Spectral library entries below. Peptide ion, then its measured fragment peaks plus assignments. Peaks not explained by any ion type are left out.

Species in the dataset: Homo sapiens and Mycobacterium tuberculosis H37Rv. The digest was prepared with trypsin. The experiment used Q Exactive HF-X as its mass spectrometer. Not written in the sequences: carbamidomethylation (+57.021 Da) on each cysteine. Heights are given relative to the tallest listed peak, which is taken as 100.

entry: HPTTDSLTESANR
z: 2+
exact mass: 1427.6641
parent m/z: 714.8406
m/z  Rel. Int.  label
110.072  20  immonium H
175.120  6  y1
235.119  100  b2
447.230  8  y4
534.232  9  b5-H2O
646.312  5  y12²⁺
705.834  59  parent-H2O²⁺
877.438  36  y8
992.468  12  y9
1093.518  12  y10
1176.553  26  y11-H2O
1194.556  29  y11
1291.608  16  y12
Certainty: very strong, 99%

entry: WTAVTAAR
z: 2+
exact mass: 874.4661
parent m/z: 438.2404
m/z  Rel. Int.  label
159.092  100  immonium W
175.119  26  y1
260.139  8  a2
270.126  10  b2-H2O
288.135  7  b2
317.194  7  y3
341.162  9  b3-H2O
418.241  27  y4
429.728  6  parent-NH3²⁺
517.310  26  y5
588.347  75  y6
689.396  41  y7
Certainty: very strong, 99%

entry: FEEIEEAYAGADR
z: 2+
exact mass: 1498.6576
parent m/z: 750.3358
m/z  Rel. Int.  label
102.055  15  immonium E
120.081  58  immonium F
136.076  23  immonium Y
175.119  36  y1
215.139  13  internal EI-CO
243.134  10  internal EI
249.123  63  a2
259.092  15  internal EE
277.117  80  b2
406.160  59  b3
418.203  22  y4
489.240  24  y5
652.303  40  y6
723.341  41  y7
852.385  53  y8
963.414  13  y9-H2O
981.425  100  y9
1094.511  61  y10
1223.553  44  y11
Certainty: very strong, 99%